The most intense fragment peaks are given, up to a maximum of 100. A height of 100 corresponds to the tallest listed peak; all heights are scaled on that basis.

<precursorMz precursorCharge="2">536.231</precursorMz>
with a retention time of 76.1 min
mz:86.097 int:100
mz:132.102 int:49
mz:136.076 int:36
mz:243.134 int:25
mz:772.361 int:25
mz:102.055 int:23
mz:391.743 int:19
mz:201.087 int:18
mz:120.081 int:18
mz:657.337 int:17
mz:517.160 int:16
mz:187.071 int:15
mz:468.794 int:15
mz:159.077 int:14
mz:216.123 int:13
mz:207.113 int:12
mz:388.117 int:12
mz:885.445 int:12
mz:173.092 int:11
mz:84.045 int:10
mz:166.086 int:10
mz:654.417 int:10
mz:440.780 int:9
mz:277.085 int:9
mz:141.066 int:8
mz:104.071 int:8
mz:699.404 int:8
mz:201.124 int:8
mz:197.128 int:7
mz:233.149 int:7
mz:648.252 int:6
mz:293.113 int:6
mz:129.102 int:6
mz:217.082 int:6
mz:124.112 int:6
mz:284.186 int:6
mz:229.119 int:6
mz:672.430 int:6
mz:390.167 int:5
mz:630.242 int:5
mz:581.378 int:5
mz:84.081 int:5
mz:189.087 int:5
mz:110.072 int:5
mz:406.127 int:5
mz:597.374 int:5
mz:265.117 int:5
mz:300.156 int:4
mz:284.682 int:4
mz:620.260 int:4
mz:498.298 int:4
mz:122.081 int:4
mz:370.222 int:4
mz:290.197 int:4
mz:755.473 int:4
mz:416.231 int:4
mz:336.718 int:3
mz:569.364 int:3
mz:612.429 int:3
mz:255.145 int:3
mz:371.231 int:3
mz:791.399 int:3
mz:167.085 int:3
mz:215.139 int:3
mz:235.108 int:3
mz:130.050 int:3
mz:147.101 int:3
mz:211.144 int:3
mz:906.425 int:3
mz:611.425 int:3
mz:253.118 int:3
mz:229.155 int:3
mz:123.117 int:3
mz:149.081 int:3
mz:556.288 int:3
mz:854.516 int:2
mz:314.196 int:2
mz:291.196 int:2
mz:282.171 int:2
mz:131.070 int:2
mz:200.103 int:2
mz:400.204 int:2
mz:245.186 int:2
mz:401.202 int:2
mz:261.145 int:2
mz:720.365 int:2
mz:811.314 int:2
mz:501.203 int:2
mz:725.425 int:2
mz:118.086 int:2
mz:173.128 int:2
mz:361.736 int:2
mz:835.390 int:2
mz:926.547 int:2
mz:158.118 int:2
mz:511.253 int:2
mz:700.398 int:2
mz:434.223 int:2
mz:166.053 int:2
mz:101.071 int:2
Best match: EEM(+15.99)ELYEL (confidence 95%)
PTMs: oxidation on M3
Formula: C46H70N8O19S
Theoretical neutral mass: 1070.4478 Da
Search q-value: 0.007
Precursor neutral mass: 1070.447 Da
Residues whose order the peaks leave open: E1-M3, E4-L5
Fragment annotation:
- immonium E-H2O, 84.045
- immonium L/I, 86.097
- a1, 102.055
- y1, 132.102
- immonium Y, 136.076
- y2-H2O, 243.134
- y2, 261.145
- b3-H2O, 388.117
- int. M(+15.99)EL, 390.167
- b3, 406.127
- b4-H2O, 517.160
- a5, 620.260
- b5-H2O, 630.242
- b5, 648.252
- b6, 811.314
Likely also present: GEIDTRFSF/2 at m/z 536.26, with y1 166.086, b2 187.071, y2 253.118, b3 300.156, y4 556.288, y5 657.337, y6 772.361, y7 885.445, b8 906.425

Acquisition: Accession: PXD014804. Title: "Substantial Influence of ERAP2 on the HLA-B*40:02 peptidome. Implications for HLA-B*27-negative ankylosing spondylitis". The specimen is from Homo sapiens. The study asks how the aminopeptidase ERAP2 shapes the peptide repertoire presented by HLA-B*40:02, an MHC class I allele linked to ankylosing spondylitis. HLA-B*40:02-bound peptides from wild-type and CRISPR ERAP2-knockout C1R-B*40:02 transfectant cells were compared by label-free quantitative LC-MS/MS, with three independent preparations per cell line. Sample conditions: strain: HMy2.C1R transfected with HLA-B*40:02; material: B lymphoblastoid cells; extract: HLA class I-bound peptides (W6/32 immunoaffinity, acid elution). Keep in mind that nobody digested this sample with a protease before measuring it. Mass spectrometer: Q Exactive. Fragmentation method: HCD.